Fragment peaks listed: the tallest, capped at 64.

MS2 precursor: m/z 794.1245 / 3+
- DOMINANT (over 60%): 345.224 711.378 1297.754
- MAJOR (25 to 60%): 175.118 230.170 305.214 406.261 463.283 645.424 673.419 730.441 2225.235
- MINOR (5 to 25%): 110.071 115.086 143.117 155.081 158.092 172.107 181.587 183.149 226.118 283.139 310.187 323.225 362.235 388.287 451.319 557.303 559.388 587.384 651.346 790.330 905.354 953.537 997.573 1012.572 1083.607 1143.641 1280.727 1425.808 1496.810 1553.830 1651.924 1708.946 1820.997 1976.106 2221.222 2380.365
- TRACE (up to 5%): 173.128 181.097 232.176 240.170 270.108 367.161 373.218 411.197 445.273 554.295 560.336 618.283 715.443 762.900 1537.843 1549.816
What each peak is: internal GP 155.081; y1-NH3 158.092; y1 175.118; internal PQ 226.118; internal GPD 270.108; internal GPQ 283.139; tag ion 305.214; y3 345.224; internal PGPD 367.161; b1 406.261; b2-H2O 445.273; b2 463.283; y5 557.303; b3 560.336; internal PGK[TMTpro] 587.384; a4 645.424; b4 673.419; y7 711.378; b5 730.441; b8 1012.572; b9 1083.607; y10-NH3 1280.727; y10 1297.754; y12 1425.808; precursor 2380.365
First choice: [TMTpro]-TGPIGPQGAPGK[TMTpro]PGPDGLR
Certainty: 0.99
Runners-up: nothing close
Modifications: a TMTpro tag on the N-terminus and a TMTpro tag on K12
Explained intensity: 65%
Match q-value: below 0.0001
Neutral mass: 2379.352 Da
Residues whose order the peaks leave open: P6-Q7, P10-K12, P13-G14, P15-D16, G17-L18

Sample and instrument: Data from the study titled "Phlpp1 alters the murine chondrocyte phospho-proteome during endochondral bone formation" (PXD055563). The sample was taken from Mus musculus. Proteolysis: trypsin. Instrument = Orbitrap Fusion Lumos.